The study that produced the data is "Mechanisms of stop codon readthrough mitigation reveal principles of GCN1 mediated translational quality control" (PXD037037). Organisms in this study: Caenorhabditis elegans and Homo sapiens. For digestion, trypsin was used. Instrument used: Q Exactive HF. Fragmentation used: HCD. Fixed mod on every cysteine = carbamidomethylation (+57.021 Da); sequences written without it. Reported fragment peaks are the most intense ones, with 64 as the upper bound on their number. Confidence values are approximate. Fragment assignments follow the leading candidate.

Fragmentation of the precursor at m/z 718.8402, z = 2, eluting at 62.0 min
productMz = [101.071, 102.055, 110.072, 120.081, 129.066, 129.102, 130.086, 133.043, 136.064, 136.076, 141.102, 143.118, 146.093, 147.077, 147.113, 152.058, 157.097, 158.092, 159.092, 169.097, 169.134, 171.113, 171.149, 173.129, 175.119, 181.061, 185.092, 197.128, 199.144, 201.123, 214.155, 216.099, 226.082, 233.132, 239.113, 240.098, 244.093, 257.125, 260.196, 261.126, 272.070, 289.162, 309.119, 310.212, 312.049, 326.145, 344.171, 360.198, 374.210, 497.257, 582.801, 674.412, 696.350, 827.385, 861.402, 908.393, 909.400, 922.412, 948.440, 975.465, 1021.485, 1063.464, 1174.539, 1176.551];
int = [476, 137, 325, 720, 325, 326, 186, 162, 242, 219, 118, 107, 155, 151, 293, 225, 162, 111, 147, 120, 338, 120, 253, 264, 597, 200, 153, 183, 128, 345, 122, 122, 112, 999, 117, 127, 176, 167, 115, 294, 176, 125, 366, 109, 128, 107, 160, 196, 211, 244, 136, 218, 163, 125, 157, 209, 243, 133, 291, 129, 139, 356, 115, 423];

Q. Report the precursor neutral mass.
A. Evaluating 2 × (m/z − 1.00728) gives 1435.666 Da.

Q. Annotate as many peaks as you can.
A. 102.055 (Imm-E); 158.092 (y1-17); 175.119 (y1); 197.128 (b2-64); 233.132 (a2); 261.126 (b2); 289.162 (y2); 310.212 (b3-64); 374.210 (b3); 861.402 (y7); 948.440 (y8); 1063.464 (y9); 1176.551 (y10)

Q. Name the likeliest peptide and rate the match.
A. M[Oxidation]ILDSSENEINR
Match confidence: 99%
Other possibilities: none

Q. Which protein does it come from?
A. Short-chain dehydrogenase/reductase 3 (dhs-4, O18030, Caenorhabditis elegans), residues 132 to 143.

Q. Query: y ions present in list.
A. y1, y2, y7, y8, y9 and y10.

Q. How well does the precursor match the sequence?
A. That is an error of +3.2 ppm, since the calculated m/z is 718.8379.